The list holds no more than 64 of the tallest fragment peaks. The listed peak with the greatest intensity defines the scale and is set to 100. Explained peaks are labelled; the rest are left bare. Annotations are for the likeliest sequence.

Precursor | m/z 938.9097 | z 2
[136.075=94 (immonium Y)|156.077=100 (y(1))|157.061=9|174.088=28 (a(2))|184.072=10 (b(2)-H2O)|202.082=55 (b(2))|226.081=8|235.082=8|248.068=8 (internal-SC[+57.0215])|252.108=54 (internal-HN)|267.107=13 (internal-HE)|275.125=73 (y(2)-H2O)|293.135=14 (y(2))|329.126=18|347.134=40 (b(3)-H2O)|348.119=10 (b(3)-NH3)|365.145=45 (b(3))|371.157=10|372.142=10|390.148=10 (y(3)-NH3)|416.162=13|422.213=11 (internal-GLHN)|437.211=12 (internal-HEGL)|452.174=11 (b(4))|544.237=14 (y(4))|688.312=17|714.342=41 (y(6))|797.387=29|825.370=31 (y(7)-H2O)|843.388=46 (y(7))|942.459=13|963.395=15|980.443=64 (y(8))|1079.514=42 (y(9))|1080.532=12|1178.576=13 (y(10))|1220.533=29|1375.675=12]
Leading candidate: NSYSC[+57.0215]SVVHEGLHNHH - 0.99
Modifications: carbamidomethylation on C5
Molecular formula: C78H113N27O26S
Monoisotopic mass: 1875.8071 Da
Error: -1.2 ppm
Share of listed intensity explained: 81%
Bonds covered: 11 of 15
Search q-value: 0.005
Measured neutral mass: 1875.805 Da
Termini: one end was not made by the enzyme
Order not fixed by the main ion series: N1-S2, C5-S6, G11-L12, H13-N14

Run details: Species sampled: Homo sapiens. Sample details: strain: MCF-7; material: nuclear extract; extract: immunoprecipitate. Protein digestion was performed with trypsin. MS/MS on Q Exactive, fragmentation by HCD.